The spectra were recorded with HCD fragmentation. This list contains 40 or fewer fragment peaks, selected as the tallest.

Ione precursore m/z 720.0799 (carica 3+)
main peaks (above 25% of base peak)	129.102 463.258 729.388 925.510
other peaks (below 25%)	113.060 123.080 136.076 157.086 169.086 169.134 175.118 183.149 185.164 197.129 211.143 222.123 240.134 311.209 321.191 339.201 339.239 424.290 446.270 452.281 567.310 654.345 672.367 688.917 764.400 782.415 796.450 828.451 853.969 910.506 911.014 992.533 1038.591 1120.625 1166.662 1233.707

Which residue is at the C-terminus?
It is arginine (R).

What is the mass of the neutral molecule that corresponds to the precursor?
It is 2157.218 Da, since (m/z − 1.00728) × 3 gives that value.

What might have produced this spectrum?
#1 [Gln->pyro-Glu]-QKVLDSGAPIKIPVGPETLGR (very strong, 99%)

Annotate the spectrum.
169.134 (int PV-CO); 175.118 (y1+); 183.149 (int PI-CO); 197.129 (int PV); 211.143 (int PI); 222.123 (b2-H2O+); 240.134 (b2+); 311.209 (a3+); 321.191 (b3-H2O+); 339.201 (b3+); 339.239 (int PIK); 424.290 (a4+); 446.270 (y4+); 452.281 (b4+); 463.258 (y9++); 567.310 (b5+); 654.345 (b6+); 672.367 (y6+); 688.917 (y13++); 729.388 (y7+); 764.400 (b8-H2O+); 782.415 (b8+); 796.450 (y16++); 828.451 (y8+); 853.969 (y17++); 910.506 (y18++); 911.014 (y18++ iso1); 925.510 (y9+); 992.533 (b10+); 1038.591 (y10+); 1120.625 (b11+); 1233.707 (b12+)

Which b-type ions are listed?
b2, b3, b4, b5, b6, b8, b10, b11 and b12.

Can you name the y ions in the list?
y1, y4, y6, y7, y8, y9, y10, y13, y16, y17 and y18.